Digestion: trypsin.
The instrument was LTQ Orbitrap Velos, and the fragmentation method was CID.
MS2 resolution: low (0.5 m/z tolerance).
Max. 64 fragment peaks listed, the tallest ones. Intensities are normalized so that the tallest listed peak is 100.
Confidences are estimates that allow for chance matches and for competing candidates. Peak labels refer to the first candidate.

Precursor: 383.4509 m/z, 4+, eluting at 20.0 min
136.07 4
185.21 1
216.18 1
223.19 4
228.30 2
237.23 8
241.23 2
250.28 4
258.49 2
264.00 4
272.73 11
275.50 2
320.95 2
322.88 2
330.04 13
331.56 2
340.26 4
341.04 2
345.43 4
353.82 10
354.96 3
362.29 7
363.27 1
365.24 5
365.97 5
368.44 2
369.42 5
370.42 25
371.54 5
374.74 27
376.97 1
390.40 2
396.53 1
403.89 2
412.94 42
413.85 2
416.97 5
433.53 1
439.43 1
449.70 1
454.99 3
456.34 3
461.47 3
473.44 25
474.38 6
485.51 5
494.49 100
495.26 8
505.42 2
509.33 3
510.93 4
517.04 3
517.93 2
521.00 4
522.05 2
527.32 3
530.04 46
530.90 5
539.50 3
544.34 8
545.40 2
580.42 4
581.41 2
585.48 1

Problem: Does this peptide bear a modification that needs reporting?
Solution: No.

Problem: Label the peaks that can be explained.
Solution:
imm Y 136.07
b5++ 272.73
y8+++ 330.04
y9+++ 353.82
y7++ 412.94
b4+ 473.44
b4+ M+1 474.38
y8++ 494.49
y9++ 530.04
b5+ 544.34
b5+ M+1 545.40

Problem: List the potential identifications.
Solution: KSEQAYSSFKVEK
Confidence in the match: very high

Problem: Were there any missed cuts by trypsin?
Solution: The sequence shows 2: after K1 and K10.

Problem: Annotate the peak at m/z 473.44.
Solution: Identity of m/z 473.44: b4+ - the first 4 residues (KSEQ), charge 1+.

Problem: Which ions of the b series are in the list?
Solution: b4 and b5.

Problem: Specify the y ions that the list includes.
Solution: y7, y8 and y9.